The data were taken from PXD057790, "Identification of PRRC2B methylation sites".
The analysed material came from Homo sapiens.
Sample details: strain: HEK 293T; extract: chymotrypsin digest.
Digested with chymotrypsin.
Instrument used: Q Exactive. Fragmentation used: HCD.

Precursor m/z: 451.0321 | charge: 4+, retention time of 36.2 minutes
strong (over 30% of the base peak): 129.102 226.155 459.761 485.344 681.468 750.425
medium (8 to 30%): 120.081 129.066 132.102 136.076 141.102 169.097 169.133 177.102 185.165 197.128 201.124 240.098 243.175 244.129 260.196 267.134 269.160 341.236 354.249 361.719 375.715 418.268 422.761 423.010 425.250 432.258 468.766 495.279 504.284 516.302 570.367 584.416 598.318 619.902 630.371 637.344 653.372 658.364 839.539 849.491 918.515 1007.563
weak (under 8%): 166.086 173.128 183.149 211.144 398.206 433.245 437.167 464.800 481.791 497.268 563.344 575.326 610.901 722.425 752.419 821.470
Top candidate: IPAPRGTGIVSAPVPKKL
Estimated confidence: 99%
Lower-ranked matches: none
Error: +0.4 ppm | Intensity explained: 40% | Bonds covered: 10 of 17 | Source protein: Small ribosomal subunit protein uS5 (RPS2, P15880) | Location: 196-213 | Neutral mass: 1800.099 Da | Order taken from the database: A3-G8, S11-A12, P15-K16
Peak annotations:
132.102	y1
183.149	a2
211.144	b2
243.175	y4++
260.196	y2
341.236	y6++
354.249	internal PKK
375.715	b8++
422.761	y17++++
423.010	y17++++ M+1
432.258	b9++
481.791	b10++
485.344	y4
516.302	b11-H2O++
563.344	y17+++
575.326	b6-NH3
584.416	y5
681.468	y6
750.425	b8
839.539	y8